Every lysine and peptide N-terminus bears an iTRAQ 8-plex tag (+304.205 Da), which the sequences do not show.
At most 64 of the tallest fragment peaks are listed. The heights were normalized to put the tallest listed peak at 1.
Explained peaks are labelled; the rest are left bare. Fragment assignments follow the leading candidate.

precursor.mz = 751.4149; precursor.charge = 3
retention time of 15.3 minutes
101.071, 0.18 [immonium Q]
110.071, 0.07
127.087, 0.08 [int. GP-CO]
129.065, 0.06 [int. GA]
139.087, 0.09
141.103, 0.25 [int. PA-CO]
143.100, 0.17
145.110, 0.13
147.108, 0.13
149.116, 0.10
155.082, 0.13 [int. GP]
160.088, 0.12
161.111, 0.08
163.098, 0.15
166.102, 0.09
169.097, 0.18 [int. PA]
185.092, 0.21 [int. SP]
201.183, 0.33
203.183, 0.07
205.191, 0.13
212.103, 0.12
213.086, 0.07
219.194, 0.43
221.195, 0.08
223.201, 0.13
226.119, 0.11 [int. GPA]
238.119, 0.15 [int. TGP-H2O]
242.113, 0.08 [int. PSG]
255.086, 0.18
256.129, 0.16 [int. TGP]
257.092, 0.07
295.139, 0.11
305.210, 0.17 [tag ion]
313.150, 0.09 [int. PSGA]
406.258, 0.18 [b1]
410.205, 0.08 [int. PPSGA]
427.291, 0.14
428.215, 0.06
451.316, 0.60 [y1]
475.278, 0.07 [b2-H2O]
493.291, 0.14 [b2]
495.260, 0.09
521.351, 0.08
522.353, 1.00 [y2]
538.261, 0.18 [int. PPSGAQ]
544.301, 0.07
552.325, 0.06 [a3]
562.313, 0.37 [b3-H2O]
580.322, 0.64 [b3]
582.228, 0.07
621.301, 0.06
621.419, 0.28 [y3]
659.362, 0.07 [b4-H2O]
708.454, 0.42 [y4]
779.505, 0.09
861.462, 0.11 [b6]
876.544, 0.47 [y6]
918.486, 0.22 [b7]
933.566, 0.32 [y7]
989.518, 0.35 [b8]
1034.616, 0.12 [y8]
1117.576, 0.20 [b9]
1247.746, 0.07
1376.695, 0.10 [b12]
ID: TSSPPSGAQTTGPASVAK (confident, 99%)
Mods: only the fixed ones
Intensity explained: 69%
Backbone bonds with an ion: 14 of 17
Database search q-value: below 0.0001

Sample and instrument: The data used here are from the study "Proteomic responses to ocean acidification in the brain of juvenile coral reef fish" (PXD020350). Derived from Acanthochromis polyacanthus. Sample conditions: material: whole brain; time: juvenile, 5 weeks old; extract: protein, tryptic peptides, SCX fractionated; mixed channels: control and elevated CO2 (short-term, long-term, inter-generational) for sensitive and tolerant parental phenotypes. The protease here was trypsin. Measurements were performed with Q Exactive HF as the instrument.